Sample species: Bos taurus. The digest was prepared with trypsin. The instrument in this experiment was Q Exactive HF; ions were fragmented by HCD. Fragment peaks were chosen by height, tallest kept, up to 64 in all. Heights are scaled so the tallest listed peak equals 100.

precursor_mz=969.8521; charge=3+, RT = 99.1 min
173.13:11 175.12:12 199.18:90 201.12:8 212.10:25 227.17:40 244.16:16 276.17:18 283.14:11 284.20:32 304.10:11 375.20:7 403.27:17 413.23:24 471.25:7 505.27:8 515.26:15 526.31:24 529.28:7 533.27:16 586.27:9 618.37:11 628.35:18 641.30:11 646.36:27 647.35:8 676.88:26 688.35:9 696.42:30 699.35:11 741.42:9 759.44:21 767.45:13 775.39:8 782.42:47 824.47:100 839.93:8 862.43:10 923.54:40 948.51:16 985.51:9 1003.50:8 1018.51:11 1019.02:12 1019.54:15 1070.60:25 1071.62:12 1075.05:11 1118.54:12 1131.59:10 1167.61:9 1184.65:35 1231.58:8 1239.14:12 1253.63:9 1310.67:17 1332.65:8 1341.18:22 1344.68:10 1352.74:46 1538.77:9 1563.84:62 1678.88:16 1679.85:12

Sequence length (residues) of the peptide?
28 residues.

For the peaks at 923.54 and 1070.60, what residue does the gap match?
Observed 147.06, residue mass 147.07, matched to phenylalanine (F).

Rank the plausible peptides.
IIGFGSALLEEVDPNPANFVGAGIIHTR, almost certain

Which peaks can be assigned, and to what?
y8 = 824.47; a2 = 199.18; y15 = 1563.84; y15++ = 782.42; y13 = 1352.74; y9 = 923.54; b2 = 227.17; y11 = 1184.65; b3 = 284.20; y6 = 696.42; b7 = 646.36; y13++ = 676.88; int. PN = 212.10; y10 = 1070.60; y3 = 413.23; y4 = 526.31; y26++ = 1341.18; b8 = 759.44; y12++ = 628.35; y2 = 276.17; y16 = 1678.88; y7 = 767.45; y24++ = 1239.14; y1 = 175.12; y20++ = 1075.05; int. NPA = 283.14; y19++ = 1018.51; int. PNPANF = 641.30; b13 = 1344.68; y21++ = 1131.59; b8-H2O = 741.42; y11-NH3 = 1167.61; b15-NH3 = 1538.77; y16++ = 839.93; int. IGFG = 375.20; int. LEEV = 471.25; int. PANFV = 529.28

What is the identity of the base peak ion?
The peak at m/z 824.47 comes from y8, that is, the last 8 residues (GAGIIHTR), charge 1+.

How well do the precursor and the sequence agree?
Calculated m/z: 969.8503; error: +1.9 ppm.